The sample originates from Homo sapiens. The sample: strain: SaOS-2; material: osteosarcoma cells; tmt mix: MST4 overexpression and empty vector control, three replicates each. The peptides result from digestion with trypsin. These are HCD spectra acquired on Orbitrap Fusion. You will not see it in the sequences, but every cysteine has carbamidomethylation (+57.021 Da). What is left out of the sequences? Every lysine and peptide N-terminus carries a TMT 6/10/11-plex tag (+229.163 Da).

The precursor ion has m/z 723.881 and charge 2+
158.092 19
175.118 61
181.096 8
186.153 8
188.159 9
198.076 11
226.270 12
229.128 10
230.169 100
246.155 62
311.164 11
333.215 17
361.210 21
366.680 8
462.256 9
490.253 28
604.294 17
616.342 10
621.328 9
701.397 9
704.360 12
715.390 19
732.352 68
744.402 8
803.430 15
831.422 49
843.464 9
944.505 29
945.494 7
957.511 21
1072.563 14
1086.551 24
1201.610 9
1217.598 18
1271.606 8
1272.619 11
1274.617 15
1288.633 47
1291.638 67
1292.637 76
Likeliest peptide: MENQVLQEAR, probability 0.99
PTMs: only the fixed ones; Chemical formula: C57[13C]4H104N17[15N]O20S; Cleavages seen: 9 of 9; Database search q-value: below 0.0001; Species: Homo sapiens; Neutral mass: 1445.747 Da
Peak labels:
230.169,whole tag
732.352,b4
246.155,y2
175.118,y1
831.422,b5
944.505,b6
490.253,b2
1086.551,y9
957.511,y8
361.210,b1
158.092,y1-NH3
333.215,a1
604.294,b3
803.430,a5
1072.563,b7
704.360,a4
229.128,y2-NH3
616.342,y5
1201.610,b8
843.464,y7
462.256,a2